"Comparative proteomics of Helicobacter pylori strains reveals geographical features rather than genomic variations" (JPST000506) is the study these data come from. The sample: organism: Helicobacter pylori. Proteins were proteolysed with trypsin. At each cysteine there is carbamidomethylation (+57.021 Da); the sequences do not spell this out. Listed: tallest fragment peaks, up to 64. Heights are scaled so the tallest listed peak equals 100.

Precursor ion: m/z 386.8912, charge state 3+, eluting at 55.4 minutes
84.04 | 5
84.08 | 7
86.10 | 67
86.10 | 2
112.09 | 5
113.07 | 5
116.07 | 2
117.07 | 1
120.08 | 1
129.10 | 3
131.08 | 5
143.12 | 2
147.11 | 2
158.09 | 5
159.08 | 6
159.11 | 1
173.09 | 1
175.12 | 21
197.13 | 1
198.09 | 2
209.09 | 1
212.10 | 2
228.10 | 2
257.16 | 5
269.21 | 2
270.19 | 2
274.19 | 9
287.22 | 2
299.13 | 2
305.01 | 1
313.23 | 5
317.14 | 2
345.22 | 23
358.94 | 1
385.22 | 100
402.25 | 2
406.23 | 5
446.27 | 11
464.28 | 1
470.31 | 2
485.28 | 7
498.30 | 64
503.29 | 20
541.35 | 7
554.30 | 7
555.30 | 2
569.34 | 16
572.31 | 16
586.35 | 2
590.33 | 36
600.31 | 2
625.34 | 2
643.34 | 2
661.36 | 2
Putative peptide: RLDIASGTAVR
How sure: 99%
Could also be: none
Elemental formula: C48H87N17O16
Intensity explained: 85%
Taxon: Helicobacter pylori
Stretches of unproven order: R1-L2
Assignments:
  385.22 b(3)
  86.10 L/I immonium
  498.30 b(4)
  590.33 y(6)
  345.22 y(3)
  175.12 y(1)
  503.29 y(5)
  569.34 b(5)
  572.31 y(6)-H2O
  446.27 y(4)
  274.19 y(2)
  541.35 a(5)
  485.28 y(5)-H2O
  159.08 internal-AS
  131.08 internal-AS-CO
  112.09 R-NH3 immonium
  257.16 y(2)-NH3
  158.09 y(1)-NH3
  643.34 y(7)-H2O
  661.36 y(7)
  270.19 b(2)
  317.14 internal-ASGT
  470.31 a(4)
  173.09 internal-TA